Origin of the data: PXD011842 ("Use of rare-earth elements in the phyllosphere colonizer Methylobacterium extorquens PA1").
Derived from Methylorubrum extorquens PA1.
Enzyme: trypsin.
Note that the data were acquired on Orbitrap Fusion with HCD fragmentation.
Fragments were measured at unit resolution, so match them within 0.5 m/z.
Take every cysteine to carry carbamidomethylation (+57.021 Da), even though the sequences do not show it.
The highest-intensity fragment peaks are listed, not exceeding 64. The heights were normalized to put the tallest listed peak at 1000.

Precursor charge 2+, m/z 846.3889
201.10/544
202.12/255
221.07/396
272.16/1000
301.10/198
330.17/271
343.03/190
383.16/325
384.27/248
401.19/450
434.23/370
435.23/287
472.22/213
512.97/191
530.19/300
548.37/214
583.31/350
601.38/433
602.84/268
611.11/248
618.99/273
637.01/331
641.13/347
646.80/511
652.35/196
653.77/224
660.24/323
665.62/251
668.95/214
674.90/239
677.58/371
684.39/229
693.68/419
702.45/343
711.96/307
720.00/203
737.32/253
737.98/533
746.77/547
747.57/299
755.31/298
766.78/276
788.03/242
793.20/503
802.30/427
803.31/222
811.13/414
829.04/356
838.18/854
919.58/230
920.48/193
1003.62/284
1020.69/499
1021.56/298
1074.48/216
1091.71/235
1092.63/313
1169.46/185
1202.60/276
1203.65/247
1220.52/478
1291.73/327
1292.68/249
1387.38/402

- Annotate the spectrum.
  - y4+, 434.23
- y5+, 548.37
- y8+, 919.58
- y9+, 1020.69
- y10+, 1091.71
- y11+, 1220.52
- y11++, 611.11
- y12+, 1291.73
- y12++, 646.80
- y14++, 746.77
- y15++, 811.13
- b2+, 201.10
- b3+, 272.16
- b4+, 401.19
- b5+, 472.22
- b6+, 601.38
- y10-NH3+, 1074.48
- y11-H2O+, 1202.60
- b4-H2O+, 383.16
- b6-H2O+, 583.31
- b8-H2O+, 755.31
- b14++ or y14-H2O++, 737.32
- y9+ 13C, 1021.56
- y11-H2O+ 13C, 1203.65
- y12+ 13C, 1292.68

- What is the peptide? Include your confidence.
  #1 AEAEAEATNEKNKSEA - almost certain, 99%

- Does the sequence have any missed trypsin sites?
  2, after K11 and K13.

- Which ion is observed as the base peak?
  The signal at m/z 272.16 corresponds to b3+, namely the first 3 residues (AEA), charge 1+.